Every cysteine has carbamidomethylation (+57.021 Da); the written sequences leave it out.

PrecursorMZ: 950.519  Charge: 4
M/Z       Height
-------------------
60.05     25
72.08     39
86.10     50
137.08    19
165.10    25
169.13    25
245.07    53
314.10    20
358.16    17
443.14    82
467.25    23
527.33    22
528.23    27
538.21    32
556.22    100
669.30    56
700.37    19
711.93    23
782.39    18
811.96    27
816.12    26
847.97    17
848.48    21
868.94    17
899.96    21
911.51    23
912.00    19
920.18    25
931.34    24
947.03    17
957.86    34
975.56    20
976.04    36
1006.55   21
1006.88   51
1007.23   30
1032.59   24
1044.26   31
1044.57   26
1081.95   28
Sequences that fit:
* [Gln->pyro-Glu]-QSDEIILFIDEVHTLIGAGAAEGAIDAANILKPALAR (90%)
Modifications: cyclisation to pyroglutamate on the N-terminus
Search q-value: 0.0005
Source protein: Chaperone protein ClpC (L484_005194, W9R8X7)
Ions assigned:
ion	m/z
b5	556.22
b4	443.14
b6	669.30
int(DE)	245.07
immonium L/I	86.10
immonium V	72.08
b5-H2O	538.21
y31 3+	1044.26
y32 3+	1081.95
y16 2+	811.96
y19 2+	911.51
y5	527.33
y30 3+	1006.55
b3	314.10
b7	782.39
y20 2+	947.03
b15 2+	868.94

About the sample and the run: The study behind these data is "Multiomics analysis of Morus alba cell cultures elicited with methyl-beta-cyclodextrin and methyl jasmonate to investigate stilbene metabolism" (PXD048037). Material from Morus alba was analysed. Morus alba cell suspension cultures were elicited with methyl-beta-cyclodextrin plus methyl jasmonate to study stilbene biosynthesis. Elicited and control cultures were sampled over a time course, and label-free proteomics was run at 24, 48 and 72 hours alongside RNA-seq used to reannotate the genome. Sample details: material: suspension culture cells; extract: total protein, phenol extraction, tryptic digest; treatment: control (unelicited); time: 72 h. Proteolysis: trypsin. The mass spectrometer used was 6550 iFunnel Q-TOF LC/MS, with CID as the fragmentation method.